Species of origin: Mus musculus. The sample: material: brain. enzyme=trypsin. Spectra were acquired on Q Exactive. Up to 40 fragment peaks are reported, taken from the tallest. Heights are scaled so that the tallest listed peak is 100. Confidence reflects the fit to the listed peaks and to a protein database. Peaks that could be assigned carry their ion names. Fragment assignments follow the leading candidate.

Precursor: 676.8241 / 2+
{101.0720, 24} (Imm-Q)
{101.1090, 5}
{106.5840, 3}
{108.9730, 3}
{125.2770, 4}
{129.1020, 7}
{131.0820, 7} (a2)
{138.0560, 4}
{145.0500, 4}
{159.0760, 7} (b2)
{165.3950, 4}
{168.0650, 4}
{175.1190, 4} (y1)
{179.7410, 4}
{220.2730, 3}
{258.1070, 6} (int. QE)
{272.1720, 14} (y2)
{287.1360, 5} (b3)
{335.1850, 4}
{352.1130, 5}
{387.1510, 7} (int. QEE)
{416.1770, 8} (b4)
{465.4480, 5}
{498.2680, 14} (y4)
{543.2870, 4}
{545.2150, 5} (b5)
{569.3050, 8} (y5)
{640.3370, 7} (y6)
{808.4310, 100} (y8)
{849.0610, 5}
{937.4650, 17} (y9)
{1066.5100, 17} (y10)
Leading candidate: SAQEEPAAAPEPR - almost certain, 99%
Modified residues: none | Chemical formula: C56H89N17O22 | Theoretical neutral mass: 1351.6368 Da | Error: -2.3 ppm | Explained intensity: 79% | Backbone bonds with an ion: 9 of 12 | Cleavage: one end was not made by the enzyme | Residues the ladder does not order: S1-A2, P6-A7, P10-E11